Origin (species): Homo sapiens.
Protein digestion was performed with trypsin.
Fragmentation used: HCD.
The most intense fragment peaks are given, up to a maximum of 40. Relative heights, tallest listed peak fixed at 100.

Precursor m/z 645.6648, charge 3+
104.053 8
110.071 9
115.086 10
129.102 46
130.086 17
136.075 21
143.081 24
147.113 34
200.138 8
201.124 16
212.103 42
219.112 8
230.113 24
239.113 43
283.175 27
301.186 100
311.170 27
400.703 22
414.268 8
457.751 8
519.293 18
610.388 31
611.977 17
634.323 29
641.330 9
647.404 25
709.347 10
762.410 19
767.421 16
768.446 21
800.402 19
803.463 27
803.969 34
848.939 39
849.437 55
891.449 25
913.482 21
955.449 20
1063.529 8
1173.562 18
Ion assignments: imm M = 104.053, imm H = 110.071, y1-H2O = 129.102, y1-NH3 = 130.086, imm Y = 136.075, y1 = 147.113, b2 = 239.113, b6^2+ = 400.703, y4 = 519.293, y14^3+ = 611.977, y5 = 634.323, y6 = 762.410, y12^2+ = 767.421, b6 = 800.402, y13^2+ = 848.939, y13^2+ isotope = 849.437, y7 = 891.449, b7 = 913.482, b9 = 1173.562
First choice: THYRLELMEKDLC(cam)VK - secure
Elemental formula: C84H139N23O25S2
Error: -1.5 ppm
Matched intensity: 49%
Cleavages seen: 10 of 14
Protein match: FACT complex subunit SSRP1 (SSRP1, Q08945)
Residues: 91-105
Protein's organism: Homo sapiens
Observed mass: 1933.973 Da
Residues the ladder does not order: R4-E6, L12-V14
Likely interfering peptide: AASVPVKGSLGQGTAPVLPGK/3 at m/z 645.37, with b2 = 143.081, b3 = 230.113, y3 = 301.186, y4 = 414.268, y6 = 610.388